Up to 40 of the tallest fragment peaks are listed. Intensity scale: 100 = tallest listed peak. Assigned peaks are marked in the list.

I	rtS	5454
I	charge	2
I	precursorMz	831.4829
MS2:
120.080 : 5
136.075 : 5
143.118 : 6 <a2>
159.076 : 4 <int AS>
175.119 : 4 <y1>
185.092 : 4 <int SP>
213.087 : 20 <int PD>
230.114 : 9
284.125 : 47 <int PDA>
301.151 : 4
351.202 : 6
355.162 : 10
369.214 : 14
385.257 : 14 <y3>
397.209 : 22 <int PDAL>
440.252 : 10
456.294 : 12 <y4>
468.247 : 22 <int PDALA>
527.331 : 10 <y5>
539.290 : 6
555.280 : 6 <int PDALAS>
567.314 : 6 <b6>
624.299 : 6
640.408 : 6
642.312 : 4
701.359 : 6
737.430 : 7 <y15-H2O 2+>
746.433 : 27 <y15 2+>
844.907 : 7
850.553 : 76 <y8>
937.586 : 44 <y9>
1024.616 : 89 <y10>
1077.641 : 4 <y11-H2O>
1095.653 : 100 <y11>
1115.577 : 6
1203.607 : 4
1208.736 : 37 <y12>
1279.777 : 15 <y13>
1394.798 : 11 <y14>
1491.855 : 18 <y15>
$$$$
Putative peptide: AVPDALASSPLLAAPLR
P(correct): 99%
PTMs: none
Molecular formula: C75H128N20O22
Calculated monoisotopic mass: 1660.9512 Da
Explained intensity: 85%
Cleavages seen: 12 of 16
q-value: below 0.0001
Protein's organism: Toxoplasma gondii
Neutral mass: 1660.951 Da

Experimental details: organism=Toxoplasma gondii ME49. For digestion, trypsin was used. Note that the instrument was Orbitrap Eclipse.